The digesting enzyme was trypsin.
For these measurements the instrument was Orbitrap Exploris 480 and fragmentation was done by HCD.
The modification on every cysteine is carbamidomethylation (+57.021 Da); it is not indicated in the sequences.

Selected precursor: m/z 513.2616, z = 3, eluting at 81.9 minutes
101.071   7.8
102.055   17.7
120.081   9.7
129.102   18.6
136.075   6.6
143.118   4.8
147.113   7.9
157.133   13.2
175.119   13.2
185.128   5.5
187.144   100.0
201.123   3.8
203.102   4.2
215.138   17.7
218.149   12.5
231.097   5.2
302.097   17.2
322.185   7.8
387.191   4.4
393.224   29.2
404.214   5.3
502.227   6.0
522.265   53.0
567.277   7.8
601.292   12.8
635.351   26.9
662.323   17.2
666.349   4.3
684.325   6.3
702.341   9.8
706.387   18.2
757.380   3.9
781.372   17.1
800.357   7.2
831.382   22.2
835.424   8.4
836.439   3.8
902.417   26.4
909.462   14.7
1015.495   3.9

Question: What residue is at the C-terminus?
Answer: Lysine [K].

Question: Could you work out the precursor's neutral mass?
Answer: 1536.763 Da. Working: subtract the proton mass 1.00728 from the m/z, then multiply by 3.

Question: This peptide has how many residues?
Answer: 14 residues in total.

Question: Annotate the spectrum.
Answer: 147.113 y1 | 218.149 y2 | 404.214 y4 | 567.277 y5 | 666.349 y6 | 781.372 y7 | 909.462 y8 | 662.323 y12++ | 215.138 b2 | 129.102 y1-H2O | 201.123 y2-NH3 | 387.191 y4-NH3 | 187.144 a2 | 302.097 int(ADD) | 102.055 immonium E | 136.075 immonium Y

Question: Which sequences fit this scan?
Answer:
1) TIADDIKDVYGEAK (confidence 99%)
Likely co-fragmented peptide: TERDVTEALEAFR (3+, m/z 512.93): 175.119 y1 | 231.097 b2 | 322.185 y2 | 393.224 y3 | 502.227 b4 | 522.265 y4 | 601.292 b5 | 635.351 y5 | 702.341 b6 | 706.387 y6 | 831.382 b7 | 835.424 y7 | 902.417 b8